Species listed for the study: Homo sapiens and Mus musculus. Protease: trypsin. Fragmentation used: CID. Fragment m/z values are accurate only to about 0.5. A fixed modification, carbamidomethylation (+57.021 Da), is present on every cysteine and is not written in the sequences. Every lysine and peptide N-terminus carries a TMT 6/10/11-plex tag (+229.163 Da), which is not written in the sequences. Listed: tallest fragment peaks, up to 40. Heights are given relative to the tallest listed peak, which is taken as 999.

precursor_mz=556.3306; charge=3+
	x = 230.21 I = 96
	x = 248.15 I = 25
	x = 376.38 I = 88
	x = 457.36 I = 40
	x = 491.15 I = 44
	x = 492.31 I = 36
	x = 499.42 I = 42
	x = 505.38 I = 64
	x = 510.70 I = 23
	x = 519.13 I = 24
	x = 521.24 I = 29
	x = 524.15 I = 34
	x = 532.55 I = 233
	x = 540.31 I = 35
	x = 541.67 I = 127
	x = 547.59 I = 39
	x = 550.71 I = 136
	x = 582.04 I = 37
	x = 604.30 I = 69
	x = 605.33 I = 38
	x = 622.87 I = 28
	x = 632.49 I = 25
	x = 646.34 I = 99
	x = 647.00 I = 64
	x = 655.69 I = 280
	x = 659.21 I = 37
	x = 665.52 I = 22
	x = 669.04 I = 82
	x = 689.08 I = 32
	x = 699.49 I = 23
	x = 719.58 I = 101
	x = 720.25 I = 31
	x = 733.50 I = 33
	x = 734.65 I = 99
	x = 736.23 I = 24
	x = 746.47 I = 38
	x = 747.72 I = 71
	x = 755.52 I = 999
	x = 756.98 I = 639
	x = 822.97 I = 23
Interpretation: TLQNILEVEK and a sodium ion in place of a proton (+21.982 Da), position not fixed by the fragments, 0.90
Peak annotations: 376.38 y1; 505.38 y2; 532.55 b7 2+; 550.71 precursor-H2O 3+; 582.04 b8 2+; 646.34 b9 2+; 669.04 y9 2+; 755.52 y4